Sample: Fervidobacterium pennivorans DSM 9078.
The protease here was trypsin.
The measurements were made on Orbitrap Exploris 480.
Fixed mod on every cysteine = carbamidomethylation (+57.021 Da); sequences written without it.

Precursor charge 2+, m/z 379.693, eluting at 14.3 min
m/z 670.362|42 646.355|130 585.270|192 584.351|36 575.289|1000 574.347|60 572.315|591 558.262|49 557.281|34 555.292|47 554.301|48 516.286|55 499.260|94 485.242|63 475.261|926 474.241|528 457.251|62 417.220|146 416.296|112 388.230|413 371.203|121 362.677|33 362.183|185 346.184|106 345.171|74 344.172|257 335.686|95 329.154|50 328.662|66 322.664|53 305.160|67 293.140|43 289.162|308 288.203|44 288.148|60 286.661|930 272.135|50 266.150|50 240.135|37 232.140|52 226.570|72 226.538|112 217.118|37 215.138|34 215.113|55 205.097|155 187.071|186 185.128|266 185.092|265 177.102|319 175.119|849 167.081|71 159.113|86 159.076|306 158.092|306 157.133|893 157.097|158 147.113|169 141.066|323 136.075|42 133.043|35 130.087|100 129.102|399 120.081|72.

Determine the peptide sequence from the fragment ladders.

Precursor (2+) at m/z 379.693: neutral mass 757.371 Da.

From the C-terminus, the y series, with water plus one proton (19.018) as its origin:
y1 175.119: +156.101 = R
y2 232.140: +57.021 = G
y3 289.162: +57.022 = G
y4 388.230: +99.068 = V
y5 475.261: +87.031 = S
y6 572.315: +97.054 = P
From the last y ion to the whole peptide (MH+): 186.06 = a gap (could be W, or A + D, or E + G, in either order)

Together the steps give [gap 186.06]PSVGGR, with each open stretch written as its mass.

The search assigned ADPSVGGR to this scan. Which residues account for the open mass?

186.06 Da is AD, whose residues add up to 186.064.
The whole peptide comes to 757.372 Da, against 757.371 measured.

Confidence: very high, 99%
Annotation:
175.119,y1
232.140,y2
289.162,y3
388.230,y4
475.261,y5
572.315,y6
286.661,y6^2+
344.172,y7^2+
187.071,b2
158.092,y1-NH3
215.113,y2-NH3
272.135,y3-NH3
371.203,y4-NH3
457.251,y5-H2O
554.301,y6-H2O
555.292,y6-NH3
159.076,a2
129.102,int VG-CO
157.097,int VG
167.081,int PS-H2O
185.092,int PS